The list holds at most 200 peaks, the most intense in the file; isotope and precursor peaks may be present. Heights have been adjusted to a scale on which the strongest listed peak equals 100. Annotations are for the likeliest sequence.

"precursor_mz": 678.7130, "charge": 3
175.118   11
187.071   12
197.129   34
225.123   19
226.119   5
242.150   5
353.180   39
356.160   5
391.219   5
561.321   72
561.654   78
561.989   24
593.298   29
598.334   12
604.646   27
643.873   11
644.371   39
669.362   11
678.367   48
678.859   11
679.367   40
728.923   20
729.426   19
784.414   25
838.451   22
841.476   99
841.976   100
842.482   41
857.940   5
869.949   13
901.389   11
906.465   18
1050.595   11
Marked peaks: 175.12 is y1 +R | 644.37 is y6 | 391.22 is y7^2 +H | 838.45 is y8 +G | 1050.60 is y10 +VI | 643.87 is y12^2 +HV | 728.92 is y14^2 +GI | 841.48 is y16^2 +PQ | 561.32 is y16^3 | 225.12 is b2 +[Gln->pyro-Glu]-QL | 353.18 is b3 +Q | 197.13 is a2 | 226.12 is int(QP) | 242.15 is int(LQ) | 561.65 is y16^3+i | 561.99 is y16^3+2i | 729.43 is y14^2+i | 841.98 is y16^2+i | 842.48 is y16^2+2i
Proposed peptide: [Gln->pyro-Glu]-QLQPQGIHVVIGHGAELVR [0.99]
Modifications: cyclisation to pyroglutamate on the N-terminus | Calculated monoisotopic mass: 2033.1170 Da | Explained intensity: 71% | Bond coverage: 9 of 18 | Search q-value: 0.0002 | Protein match: Bifunctional protein GlmU (glmU, Q88BX6) | Protein positions: 42-60 | Neutral mass: 2033.117 Da

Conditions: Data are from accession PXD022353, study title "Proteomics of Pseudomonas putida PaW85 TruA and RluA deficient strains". The specimen is from Pseudomonas putida KT2440. Sample details: strain: PaW85 (KT2440 isogenic); material: whole cells; genotype: truA deletion; medium: M9 glucose + casamino acids; time: mid-log phase. Digestion protease: trypsin. Measured on LTQ Orbitrap XL.